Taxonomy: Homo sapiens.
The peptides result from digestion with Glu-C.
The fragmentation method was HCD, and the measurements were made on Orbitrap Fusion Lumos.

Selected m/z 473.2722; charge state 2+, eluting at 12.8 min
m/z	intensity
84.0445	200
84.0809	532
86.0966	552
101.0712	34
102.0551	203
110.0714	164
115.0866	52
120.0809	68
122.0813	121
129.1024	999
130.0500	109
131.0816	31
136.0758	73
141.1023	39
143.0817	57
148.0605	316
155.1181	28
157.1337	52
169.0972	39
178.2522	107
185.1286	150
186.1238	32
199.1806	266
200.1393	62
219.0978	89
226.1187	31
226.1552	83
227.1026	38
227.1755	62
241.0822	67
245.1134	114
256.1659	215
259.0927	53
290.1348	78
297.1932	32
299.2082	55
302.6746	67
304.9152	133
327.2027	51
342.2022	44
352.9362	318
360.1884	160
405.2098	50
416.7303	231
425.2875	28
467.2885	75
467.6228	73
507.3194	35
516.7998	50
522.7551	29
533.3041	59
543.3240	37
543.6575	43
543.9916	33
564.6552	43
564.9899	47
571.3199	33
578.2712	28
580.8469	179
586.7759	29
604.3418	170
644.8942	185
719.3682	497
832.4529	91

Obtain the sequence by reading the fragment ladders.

Precursor neutral mass is 944.530 Da (m/z 473.2722, charge state 2+).

y ladder, read from the C-terminal end, beginning with water plus a proton (19.018):
y1 148.0605: +129.0427 = E
y3 405.2098: +257.1493 = tentatively E + K, or R + T, order unknown
y4 533.3041: +128.0943 = K
y5 604.3418: +71.0377 = A
y6 719.3682: +115.0264 = D
y7 832.4529: +113.0847 = L/I
Gap from the last y ion to MH+: 113.08 = L/I

b series, read from the N-terminus, starting from a proton (1.007):
b2 227.1755: +226.1682 = tentatively L/I + L/I
b3 342.2022: +115.0267 = D

That gives LLDAK<257.1493>E; these steps do not settle the rest. I and L are not distinguished.

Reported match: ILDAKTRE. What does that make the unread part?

- TR: calculated 257.149, observed 257.1493
The whole peptide comes to 944.529 Da, against 944.530 measured.

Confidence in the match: very high
Matched peaks: y1 148.0605, y3 405.2098, y4 533.3041, y5 604.3418, y5(2+) 302.6746, y6 719.3682, y6(2+) 360.1884, y7 832.4529, y7(2+) 416.7303, b2 227.1755, b3 342.2022, y1-H2O 130.0500, a2 199.1806, imm E-H2O 84.0445, imm K-NH3 84.0809, imm L/I 86.0966, imm E 102.0551